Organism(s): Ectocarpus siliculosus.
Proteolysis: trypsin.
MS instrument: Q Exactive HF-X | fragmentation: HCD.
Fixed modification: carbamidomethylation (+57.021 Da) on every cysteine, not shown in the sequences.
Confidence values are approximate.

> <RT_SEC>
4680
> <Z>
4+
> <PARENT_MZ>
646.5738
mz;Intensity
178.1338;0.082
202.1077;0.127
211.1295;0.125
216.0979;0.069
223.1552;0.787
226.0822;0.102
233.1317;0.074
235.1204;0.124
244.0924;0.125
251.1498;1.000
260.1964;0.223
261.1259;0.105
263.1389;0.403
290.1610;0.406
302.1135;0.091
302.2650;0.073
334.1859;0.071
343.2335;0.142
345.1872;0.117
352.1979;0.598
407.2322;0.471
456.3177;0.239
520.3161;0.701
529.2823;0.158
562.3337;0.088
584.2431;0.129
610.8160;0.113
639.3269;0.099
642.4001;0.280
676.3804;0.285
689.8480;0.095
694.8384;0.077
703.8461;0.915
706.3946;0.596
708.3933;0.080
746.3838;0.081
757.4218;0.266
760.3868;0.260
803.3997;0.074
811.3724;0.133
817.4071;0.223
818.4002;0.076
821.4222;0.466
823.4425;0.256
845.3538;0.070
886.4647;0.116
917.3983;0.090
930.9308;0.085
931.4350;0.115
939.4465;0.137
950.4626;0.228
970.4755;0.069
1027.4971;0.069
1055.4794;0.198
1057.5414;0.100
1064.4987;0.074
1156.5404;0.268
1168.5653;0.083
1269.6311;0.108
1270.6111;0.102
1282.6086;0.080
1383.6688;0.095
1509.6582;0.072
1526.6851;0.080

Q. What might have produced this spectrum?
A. HITPLGGFPHYGEINEDWLM(+15.99)LK (prob. 99%)

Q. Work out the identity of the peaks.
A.
- 260.1964: y2
- 407.2322: y3
- 520.3161: y4
- 706.3946: y5
- 821.4222: y6
- 950.4626: y7
- 1064.4987: y8
- 251.1498: b2
- 352.1979: b3
- 562.3337: b5
- 676.3804: b7
- 823.4425: b8
- 529.2823: b10^2
- 610.8160: b11^2
- 639.3269: b12^2
- 703.8461: b13^2
- 760.3868: b14^2
- 817.4071: b15^2
- 939.4465: b17^2
- 343.2335: y3-CH4SO
- 456.3177: y4-CH4SO
- 642.4001: y5-CH4SO
- 345.1872: y5-NH3^2
- 757.4218: y6-CH4SO
- 886.4647: y7-CH4SO
- 334.1859: b3-H2O
- 694.8384: b13-H2O^2
- 930.9308: b17-NH3^2
- 223.1552: a2
- 216.0979: int(NE-CO)
- 226.0822: int(NE-H2O)
- 233.1317: int(LM(+15.99)-CO)
- 235.1204: int(PH)
- 244.0924: int(NE)
- 261.1259: int(LM(+15.99))
- 302.1135: int(DW)
- 584.2431: int(PHYGE)
- 931.4350: b17-NH3^2 M+1